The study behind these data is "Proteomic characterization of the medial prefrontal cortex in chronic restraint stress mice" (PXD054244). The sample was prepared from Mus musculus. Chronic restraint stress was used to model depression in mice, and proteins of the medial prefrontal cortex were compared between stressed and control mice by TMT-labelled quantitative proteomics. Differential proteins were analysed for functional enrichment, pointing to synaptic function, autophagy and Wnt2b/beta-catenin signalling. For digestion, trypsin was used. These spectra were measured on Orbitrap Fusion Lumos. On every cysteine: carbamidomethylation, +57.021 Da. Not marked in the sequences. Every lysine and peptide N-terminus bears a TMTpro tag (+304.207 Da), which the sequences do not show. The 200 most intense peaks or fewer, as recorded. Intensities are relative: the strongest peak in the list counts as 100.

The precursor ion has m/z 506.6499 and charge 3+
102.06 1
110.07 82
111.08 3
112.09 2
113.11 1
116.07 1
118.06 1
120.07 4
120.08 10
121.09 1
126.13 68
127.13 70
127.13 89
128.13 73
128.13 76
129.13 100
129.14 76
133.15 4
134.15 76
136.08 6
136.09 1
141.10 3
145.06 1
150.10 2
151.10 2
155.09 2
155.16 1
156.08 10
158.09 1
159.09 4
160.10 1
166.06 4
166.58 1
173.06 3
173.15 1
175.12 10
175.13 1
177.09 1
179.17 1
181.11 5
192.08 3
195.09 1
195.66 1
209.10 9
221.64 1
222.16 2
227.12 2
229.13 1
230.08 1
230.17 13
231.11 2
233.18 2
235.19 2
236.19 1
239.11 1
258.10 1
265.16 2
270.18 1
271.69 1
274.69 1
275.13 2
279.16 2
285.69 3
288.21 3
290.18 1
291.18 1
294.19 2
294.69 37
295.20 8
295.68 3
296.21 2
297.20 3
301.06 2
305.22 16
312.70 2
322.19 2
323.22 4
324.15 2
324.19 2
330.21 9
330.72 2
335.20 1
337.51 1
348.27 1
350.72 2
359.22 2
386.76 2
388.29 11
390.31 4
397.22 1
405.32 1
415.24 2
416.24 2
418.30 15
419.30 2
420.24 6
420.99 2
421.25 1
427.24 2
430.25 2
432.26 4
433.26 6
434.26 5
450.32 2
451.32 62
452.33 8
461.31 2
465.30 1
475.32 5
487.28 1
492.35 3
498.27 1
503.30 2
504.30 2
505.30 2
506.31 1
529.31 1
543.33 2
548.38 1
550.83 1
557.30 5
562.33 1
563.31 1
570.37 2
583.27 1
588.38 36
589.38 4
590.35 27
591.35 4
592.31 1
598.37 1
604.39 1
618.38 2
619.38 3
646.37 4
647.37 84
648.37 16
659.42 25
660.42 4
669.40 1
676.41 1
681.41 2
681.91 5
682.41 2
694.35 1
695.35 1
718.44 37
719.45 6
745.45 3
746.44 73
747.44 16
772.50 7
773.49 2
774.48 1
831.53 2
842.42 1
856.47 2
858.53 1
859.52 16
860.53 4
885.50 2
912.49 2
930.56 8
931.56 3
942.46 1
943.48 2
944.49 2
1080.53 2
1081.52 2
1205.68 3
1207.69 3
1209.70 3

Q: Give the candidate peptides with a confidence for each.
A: LGDGVIAHK (confidence 0.99)

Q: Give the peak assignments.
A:
ion	m/z
y1	451.32
y2	588.38
y2++	294.69
y3	659.42
y3++	330.21
y4	772.50
y4++	386.76
y8++	550.83
b1	418.30
b2	475.32
b3	590.35
b4	647.37
b5	746.44
b6	859.52
b7	930.56
y2-H2O	570.37
a1	390.31
a4	619.38
a5	718.44
a6	831.53
GD-CO internal	145.06
GD internal	173.06
AH-CO internal	181.11
AH internal	209.10
GDG internal	230.08
GVI internal	270.18
IAH internal	322.19
imm H	110.07
intact tag	305.22
reporter ion	126.13
reporter ion	127.13
reporter ion	127.13
reporter ion	128.13
reporter ion	128.13
reporter ion	129.13
reporter ion	129.14
reporter ion	133.15
reporter ion	134.15
imm H isotope	111.08
y2++ isotope	295.20
y3++ isotope	330.72
b1 isotope	419.30
y1 isotope	452.33
y2 isotope	589.38
b3 isotope	591.35
b4 isotope	648.37
y3 isotope	660.42
a5 isotope	719.45
b5 isotope	747.44
b6 isotope	860.53
b7 isotope	931.56

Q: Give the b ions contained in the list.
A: b1, b2, b3, b4, b5, b6 and b7.